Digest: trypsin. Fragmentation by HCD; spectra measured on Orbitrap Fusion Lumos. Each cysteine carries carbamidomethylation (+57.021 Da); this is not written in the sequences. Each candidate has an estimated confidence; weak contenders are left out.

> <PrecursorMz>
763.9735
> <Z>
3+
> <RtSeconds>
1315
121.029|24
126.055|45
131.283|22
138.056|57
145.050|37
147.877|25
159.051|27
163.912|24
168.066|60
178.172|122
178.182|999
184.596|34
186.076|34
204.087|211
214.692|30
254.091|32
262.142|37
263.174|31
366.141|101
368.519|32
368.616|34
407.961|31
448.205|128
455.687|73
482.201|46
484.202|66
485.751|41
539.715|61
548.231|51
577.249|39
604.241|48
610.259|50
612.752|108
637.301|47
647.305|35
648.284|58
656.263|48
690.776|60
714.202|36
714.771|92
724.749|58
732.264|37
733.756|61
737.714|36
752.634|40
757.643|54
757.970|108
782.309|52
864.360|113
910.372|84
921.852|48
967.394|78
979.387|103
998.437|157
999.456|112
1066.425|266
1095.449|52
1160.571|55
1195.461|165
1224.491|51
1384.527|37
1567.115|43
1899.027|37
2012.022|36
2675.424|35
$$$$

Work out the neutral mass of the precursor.
2288.899 Da, from (m/z − 1.00728) × 3.

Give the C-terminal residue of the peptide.
It is lysine (K).

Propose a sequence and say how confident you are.
HQSEQGN(+0.98)QGQESDSEAEGEDK
Match confidence: probable, 95%
Close rivals: none

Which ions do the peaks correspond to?
1066.43	y10
1195.46	y11
448.21	y4
864.36	y8
612.75	b11^2+
757.97	prec-H2O^3+
979.39	y9
910.37	b8
967.39	b9
455.69	b8^2+
484.20	b9^2+
539.72	b10-NH3^2+
690.78	y13^2+
648.28	y6
782.31	b7
1095.45	b10
548.23	b10^2+
1224.49	b11
610.26	b5
604.24	b11-NH3^2+
656.26	b12^2+
921.85	b17^2+
482.20	b4
577.25	y5
262.14	y2